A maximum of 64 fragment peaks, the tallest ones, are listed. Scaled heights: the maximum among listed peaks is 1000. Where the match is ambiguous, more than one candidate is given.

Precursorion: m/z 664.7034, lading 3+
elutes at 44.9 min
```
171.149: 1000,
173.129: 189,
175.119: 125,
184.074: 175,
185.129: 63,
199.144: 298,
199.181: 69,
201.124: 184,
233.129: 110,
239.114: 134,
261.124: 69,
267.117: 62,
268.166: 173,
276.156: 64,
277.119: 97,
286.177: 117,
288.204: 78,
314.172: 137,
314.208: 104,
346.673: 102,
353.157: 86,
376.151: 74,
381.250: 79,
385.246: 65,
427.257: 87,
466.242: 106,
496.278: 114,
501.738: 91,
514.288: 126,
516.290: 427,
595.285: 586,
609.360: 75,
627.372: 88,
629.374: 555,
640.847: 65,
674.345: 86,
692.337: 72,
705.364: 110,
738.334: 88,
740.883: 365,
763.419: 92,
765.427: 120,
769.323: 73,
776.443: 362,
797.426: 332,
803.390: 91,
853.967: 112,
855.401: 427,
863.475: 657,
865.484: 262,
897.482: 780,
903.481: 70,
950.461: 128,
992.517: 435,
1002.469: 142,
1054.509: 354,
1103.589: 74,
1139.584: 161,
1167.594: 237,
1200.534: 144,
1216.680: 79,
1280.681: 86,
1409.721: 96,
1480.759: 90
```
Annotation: 171.149 [a(2)]; 199.144 [b(2)]; 268.166 [b(3)-H2O]; 276.156 [y(2)]; 286.177 [b(3)]; 314.172 [IAE internal]; 314.208 [SII internal]; 376.151 [M(ox)VE internal]; 381.250 [b(4)-H2O]; 385.246 [SIIA internal]; 427.257 [IIAE internal]; 640.847 [y(11)++]; 705.364 [y(12)++]; 738.334 [y(6)]; 740.883 [y(13)++]; 765.427 [y(14)-CH4SO++]; 797.426 [y(14)++]; 853.967 [y(15)++]; 865.484 [y(16)-CH4SO++]; 897.482 [y(16)++]; 903.481 [y(8)-CH4SO]; 1054.509 [y(9)]; 1103.589 [y(10)-CH4SO]; 1167.594 [y(10)]; 1216.680 [y(11)-CH4SO]; 1280.681 [y(11)]; 1409.721 [y(12)]; 1480.759 [y(13)]
Rank 1: VVSIIAELLSTKTDM(ox)VEK, 99%
Chemical formula: C87H154N20O30S | Monoisotopic mass: 1991.0860 Da | Explained intensity: 46% | Protein: Unconventional myosin-Id (MYO1D, O94832) | Position in protein: 296-313 | Species: Homo sapiens | Stretches of unproven order: S10-K12, T13-V16, E17-K18

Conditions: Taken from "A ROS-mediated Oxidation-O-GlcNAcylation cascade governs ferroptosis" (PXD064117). Species of origin: Homo sapiens. Recorded for this sample: material: gel band of OGT protein; extract: SDS-PAGE in-gel trypsin digest. Proteolysis was carried out with trypsin. The mass spectrometer used was Orbitrap Fusion Lumos, with HCD as the fragmentation method.